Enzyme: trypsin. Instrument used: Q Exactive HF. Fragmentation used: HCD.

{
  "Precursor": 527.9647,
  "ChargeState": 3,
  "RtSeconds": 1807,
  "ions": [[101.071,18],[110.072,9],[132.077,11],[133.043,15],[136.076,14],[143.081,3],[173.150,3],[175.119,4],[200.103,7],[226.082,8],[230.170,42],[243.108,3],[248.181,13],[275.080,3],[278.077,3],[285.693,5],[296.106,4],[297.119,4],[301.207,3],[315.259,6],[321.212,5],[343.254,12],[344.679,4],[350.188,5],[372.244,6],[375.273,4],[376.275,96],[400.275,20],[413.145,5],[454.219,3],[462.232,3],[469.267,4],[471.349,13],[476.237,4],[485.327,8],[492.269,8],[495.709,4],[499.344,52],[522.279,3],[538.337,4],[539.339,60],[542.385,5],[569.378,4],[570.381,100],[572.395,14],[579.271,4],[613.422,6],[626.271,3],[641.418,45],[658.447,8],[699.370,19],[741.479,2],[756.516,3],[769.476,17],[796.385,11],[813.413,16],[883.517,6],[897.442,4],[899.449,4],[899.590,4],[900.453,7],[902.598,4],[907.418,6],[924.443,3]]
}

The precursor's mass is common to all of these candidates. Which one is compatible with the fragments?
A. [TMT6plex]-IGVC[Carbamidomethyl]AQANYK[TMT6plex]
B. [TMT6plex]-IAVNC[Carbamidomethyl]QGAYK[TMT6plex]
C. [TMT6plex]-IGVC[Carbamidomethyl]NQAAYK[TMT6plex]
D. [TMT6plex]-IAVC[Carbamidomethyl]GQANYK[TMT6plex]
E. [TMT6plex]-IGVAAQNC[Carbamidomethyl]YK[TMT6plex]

E = [TMT6plex]-IGVAAQNC[Carbamidomethyl]YK[TMT6plex].

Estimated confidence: secure
Identified fragments:
101.071,imm(Q)
133.043,imm(C(cam))
136.076,imm(Y)
143.081,int(AA)
200.103,int(AQ)
230.170,intact tag
243.108,int(QN)
275.080,int(NC[Carbamidomethyl])
315.259,a1
343.254,b1
350.188,y3++
376.275,y1
400.275,b2
471.349,a3
499.344,b3
539.339,y2
542.385,a4
570.381,b4
613.422,a5
641.418,b5
699.370,y3
741.479,a6
769.476,b6
796.385,y4-NH3
813.413,y4
883.517,b7
924.443,y5-NH3